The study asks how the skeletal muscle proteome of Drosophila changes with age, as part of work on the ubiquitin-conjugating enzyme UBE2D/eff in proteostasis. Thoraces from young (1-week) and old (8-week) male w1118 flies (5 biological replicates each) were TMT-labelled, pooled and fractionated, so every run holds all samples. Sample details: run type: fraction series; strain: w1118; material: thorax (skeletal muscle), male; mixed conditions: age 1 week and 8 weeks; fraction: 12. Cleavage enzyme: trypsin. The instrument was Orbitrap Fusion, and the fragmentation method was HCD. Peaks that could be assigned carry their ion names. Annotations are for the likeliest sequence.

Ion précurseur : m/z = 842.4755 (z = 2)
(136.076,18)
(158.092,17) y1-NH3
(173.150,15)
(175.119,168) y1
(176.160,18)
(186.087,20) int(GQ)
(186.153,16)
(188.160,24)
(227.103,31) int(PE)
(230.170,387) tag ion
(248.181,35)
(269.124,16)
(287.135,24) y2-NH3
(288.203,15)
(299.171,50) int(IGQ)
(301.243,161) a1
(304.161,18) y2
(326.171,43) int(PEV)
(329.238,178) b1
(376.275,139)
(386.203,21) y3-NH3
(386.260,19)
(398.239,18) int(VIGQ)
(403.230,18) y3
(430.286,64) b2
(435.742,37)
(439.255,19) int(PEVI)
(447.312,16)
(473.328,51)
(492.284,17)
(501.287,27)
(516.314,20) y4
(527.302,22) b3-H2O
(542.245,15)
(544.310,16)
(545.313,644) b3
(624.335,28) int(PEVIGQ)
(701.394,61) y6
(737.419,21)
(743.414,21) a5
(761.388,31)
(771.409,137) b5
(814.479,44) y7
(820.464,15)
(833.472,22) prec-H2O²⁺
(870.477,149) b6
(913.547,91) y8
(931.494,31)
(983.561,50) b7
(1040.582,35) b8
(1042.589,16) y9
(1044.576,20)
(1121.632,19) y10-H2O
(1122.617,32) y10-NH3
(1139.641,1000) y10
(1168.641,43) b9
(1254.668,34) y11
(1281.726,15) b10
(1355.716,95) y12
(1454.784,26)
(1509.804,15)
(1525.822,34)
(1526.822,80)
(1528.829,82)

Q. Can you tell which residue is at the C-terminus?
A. Arginine (R).

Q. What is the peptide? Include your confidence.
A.
1. (tmt)-VTDPEVIGQLVER, 99%